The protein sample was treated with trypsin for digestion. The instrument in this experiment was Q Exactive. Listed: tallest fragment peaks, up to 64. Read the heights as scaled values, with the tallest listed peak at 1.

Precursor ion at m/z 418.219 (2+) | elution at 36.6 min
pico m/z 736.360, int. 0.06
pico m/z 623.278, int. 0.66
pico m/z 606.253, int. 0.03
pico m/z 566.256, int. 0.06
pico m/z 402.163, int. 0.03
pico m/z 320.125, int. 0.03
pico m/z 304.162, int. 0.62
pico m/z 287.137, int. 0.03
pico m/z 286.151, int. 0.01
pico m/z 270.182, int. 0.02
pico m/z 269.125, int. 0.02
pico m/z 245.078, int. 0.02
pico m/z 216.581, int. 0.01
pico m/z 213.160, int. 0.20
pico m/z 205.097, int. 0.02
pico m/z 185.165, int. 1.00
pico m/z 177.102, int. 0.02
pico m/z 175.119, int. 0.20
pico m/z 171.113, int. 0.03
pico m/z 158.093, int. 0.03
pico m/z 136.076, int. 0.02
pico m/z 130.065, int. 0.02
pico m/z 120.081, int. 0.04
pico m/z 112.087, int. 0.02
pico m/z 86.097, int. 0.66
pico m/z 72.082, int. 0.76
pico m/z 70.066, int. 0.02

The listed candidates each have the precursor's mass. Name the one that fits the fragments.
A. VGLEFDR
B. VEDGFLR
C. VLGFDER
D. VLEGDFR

Choose C, VLGFDER.

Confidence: secure
Interpreted peaks: a2 = 185.165, imm. V = 72.082, imm. L/I = 86.097, y5 = 623.278, y2 = 304.162, y1 = 175.119, b2 = 213.160, y6 = 736.360, y4 = 566.256, imm. F = 120.081, int GFD = 320.125, y1-NH3 = 158.093, int LG = 171.113, y5-NH3 = 606.253, y2-NH3 = 287.137, y3-NH3 = 402.163, b3 = 270.182, int DE = 245.078, imm. R-NH3 = 112.087, int GF = 205.097, int GF-CO = 177.102, y2-H2O = 286.151